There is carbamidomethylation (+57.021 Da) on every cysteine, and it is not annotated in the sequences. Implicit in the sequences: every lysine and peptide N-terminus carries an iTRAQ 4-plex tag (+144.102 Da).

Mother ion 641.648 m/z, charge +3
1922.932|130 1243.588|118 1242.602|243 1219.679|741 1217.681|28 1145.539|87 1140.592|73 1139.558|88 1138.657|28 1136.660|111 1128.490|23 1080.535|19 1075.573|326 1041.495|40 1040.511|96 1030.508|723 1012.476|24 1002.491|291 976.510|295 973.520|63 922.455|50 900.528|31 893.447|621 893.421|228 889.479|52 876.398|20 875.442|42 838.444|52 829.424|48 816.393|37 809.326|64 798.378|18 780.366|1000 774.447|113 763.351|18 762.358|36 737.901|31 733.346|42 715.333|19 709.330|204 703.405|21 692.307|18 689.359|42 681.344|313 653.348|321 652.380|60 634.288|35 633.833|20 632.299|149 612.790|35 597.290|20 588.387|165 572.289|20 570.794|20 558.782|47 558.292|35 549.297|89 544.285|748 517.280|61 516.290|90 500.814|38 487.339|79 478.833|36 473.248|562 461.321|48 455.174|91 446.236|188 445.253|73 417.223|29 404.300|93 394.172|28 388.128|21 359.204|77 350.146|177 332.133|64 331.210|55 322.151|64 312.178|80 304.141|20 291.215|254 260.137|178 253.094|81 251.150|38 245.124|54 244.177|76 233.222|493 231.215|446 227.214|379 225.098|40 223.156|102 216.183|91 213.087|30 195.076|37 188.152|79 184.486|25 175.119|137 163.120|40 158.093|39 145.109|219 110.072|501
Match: DVNAHPDHIACSSLSR - 99%
PTMs: only the fixed ones; Chemical formula: C76[13C]3H127N26[15N]O27S; Theoretical neutral mass: 1921.9186 Da; Explained intensity: 54%; Bond coverage: 12 of 15; Organism: Neisseria gonorrhoeae; Order not fixed by the main ion series: S12-S15
Interpreted peaks: 110.072 -> imm(H); 145.109 -> tag ion; 158.093 -> y1-17; 175.119 -> y1; 213.087 -> int(PD); 223.156 -> int(HI-28); 225.098 -> int(DH-28); 245.124 -> y2-17; 251.150 -> int(HI); 253.094 -> int(DH); 260.137 -> b1; 331.210 -> a2; 350.146 -> int(HPD); 359.204 -> b2; 445.253 -> a3; 473.248 -> b3; 516.290 -> a4; 544.285 -> b4; 549.297 -> y5; 572.289 -> b9^2+; 612.790 -> y11-18^2+; 653.348 -> a5; 681.344 -> b5; 692.307 -> y6-17; 709.330 -> y6; 762.358 -> y7-18; 780.366 -> y7; 875.442 -> y8-18; 876.398 -> b7-17; 893.421 -> b7; 893.447 -> y8; 1012.476 -> b8-18; 1030.508 -> y9; 1145.539 -> y10; 1242.602 -> y11; 1922.932 -> precursor
Likely also present: VSDADTM[Oxidation]LK (2+, m/z 642.34): 291.215 -> y1; 404.300 -> y2; 446.236 -> b3; 632.299 -> b5; 652.380 -> y4; 733.346 -> b6; 838.444 -> y6; 1040.511 -> y8

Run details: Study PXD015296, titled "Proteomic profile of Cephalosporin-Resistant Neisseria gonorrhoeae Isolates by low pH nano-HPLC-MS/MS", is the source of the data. The biological material was derived from Neisseria gonorrhoeae. The sample: material: cells; medium: GC agar; time: 20 h growth; extract: whole-cell lysate, tryptic peptides; itraq channels: reference strain ATCC 49226 (114) and three cephalosporin-resistant clinical isolates (115, 116, 117). The peptides result from digestion with trypsin. Spectra from Q Exactive.